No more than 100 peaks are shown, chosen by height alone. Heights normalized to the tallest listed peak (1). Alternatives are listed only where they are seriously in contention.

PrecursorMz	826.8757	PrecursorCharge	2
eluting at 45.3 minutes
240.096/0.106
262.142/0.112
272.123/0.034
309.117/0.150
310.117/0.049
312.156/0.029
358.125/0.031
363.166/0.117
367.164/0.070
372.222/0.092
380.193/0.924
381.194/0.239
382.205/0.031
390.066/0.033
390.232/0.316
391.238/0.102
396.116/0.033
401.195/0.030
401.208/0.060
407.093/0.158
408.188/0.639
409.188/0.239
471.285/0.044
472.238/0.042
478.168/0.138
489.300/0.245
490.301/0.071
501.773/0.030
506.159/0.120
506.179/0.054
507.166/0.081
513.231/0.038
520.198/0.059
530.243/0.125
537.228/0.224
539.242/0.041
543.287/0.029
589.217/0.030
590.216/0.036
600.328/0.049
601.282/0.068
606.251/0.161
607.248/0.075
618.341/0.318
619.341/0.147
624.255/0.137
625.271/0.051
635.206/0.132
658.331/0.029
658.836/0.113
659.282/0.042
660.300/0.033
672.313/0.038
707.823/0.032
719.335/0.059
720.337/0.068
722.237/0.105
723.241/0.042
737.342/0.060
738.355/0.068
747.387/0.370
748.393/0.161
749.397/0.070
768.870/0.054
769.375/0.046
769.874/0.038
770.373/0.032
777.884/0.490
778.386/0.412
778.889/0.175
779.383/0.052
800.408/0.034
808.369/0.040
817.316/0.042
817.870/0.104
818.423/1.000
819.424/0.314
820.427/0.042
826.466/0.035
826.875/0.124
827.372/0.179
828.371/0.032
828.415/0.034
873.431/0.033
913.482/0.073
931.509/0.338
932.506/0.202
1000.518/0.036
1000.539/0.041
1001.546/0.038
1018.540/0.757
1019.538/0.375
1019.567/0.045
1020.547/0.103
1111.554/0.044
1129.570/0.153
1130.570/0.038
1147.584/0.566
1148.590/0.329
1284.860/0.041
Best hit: (-17.03)-QQS(+79.97)VESLAEEVKDK (0.99)
PTMs: cyclisation to pyroglutamate on the N-terminus and phosphorylation on S3; Elemental formula: C66H110N17O30P; Monoisotopic mass: 1651.7342 Da; Precursor mass error: +1.6 ppm; Explained intensity: 76%; Measured neutral mass: 1651.737 Da; Order taken from the database: Q1-Q2, D13-K14
Peak annotations:
* 240.096 = b2
* 262.142 = y2
* 309.117 = b3-H3PO4
* 310.117 = b3-H3PO4+i
* 372.222 = y3-H2O
* 390.066 = b3-NH3
* 390.232 = y3
* 391.238 = y3+i
* 396.116 = internal S(+79.97)VE
* 401.208 = y7-NH3²⁺
* 407.093 = b3
* 408.188 = b4-H3PO4
* 409.188 = b4-H3PO4+i
* 471.285 = y4-H2O
* 472.238 = internal EVKD
* 478.168 = a4
* 489.300 = y4
* 490.301 = y4+i
* 506.159 = b4
* 507.166 = b4+i
* 537.228 = b5-H3PO4
* 600.328 = y5-H2O
* 618.341 = y5
* 619.341 = y5+i
* 624.255 = b6-H3PO4
* 635.206 = b5
* 658.331 = y12-H3PO4²⁺
* 722.237 = b6
* 723.241 = b6+i
* 737.342 = b7-H3PO4
* 747.387 = y6
* 748.393 = y6+i
* 749.397 = y6+2i
* 777.884 = p-H3PO4²⁺
* 778.386 = p-H3PO4²⁺+i
* 778.889 = p-H3PO4²⁺+2i
* 800.408 = y7-H2O
* 808.369 = b8-H3PO4
* 817.316 = b7-H2O
* 817.870 = p-H2O²⁺
* 818.423 = y7
* 819.424 = y7+i
* 820.427 = y7+2i
* 826.875 = p²⁺
* 827.372 = p²⁺+i
* 913.482 = y8-H2O
* 931.509 = y8
* 932.506 = y8+i
* 1000.539 = y9-H2O
* 1001.546 = y9-H2O+i
* 1018.540 = y9
* 1019.538 = y9+i
* 1020.547 = y9+2i
* 1129.570 = y10-H2O
* 1130.570 = y10-H2O+i
* 1147.584 = y10
* 1148.590 = y10+i

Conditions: This sample is of Homo sapiens origin. Proteolysis: trypsin. Data were collected on autoflex.